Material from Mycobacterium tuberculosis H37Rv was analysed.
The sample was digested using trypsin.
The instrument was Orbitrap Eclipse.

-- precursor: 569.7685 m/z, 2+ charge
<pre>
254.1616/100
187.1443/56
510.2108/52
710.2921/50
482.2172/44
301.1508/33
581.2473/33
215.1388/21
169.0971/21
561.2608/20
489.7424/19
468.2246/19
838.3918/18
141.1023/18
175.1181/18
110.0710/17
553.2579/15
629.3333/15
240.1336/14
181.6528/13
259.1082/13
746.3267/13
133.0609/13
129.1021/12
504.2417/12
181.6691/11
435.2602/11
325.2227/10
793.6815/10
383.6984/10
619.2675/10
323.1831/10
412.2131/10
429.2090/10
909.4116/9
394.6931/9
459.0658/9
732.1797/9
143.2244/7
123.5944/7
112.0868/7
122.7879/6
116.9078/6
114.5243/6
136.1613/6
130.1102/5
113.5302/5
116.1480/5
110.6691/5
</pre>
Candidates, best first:
* (-17.03)-QFGGHAEKPAN (secure)
Formula: C50H71N15O16 | Calculated monoisotopic mass: 1137.5203 Da | Mass error: +1.9 ppm | Share of listed intensity explained: 43% | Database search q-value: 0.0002 | Protein match: Probable 6-phosphogluconate dehydrogenase,decarboxylating Gnd2 (gnd2, O06574) | Species: Mycobacterium tuberculosis | Observed mass: 1137.522 Da | Order not fixed by the main ion series: Q1-F2
Labelled peaks: 133.06 y1+ | 301.15 y3+ | 629.33 y6+ | 383.70 y7++ | 412.21 y8++ | 259.11 b2+ | 510.21 b5+ | 581.25 b6+ | 710.29 b7+ | 838.39 b8+ | 468.22 b9++ | 482.22 a5+ | 553.26 a6+ | 561.26 precursor-NH3++ | 110.07 imm(H)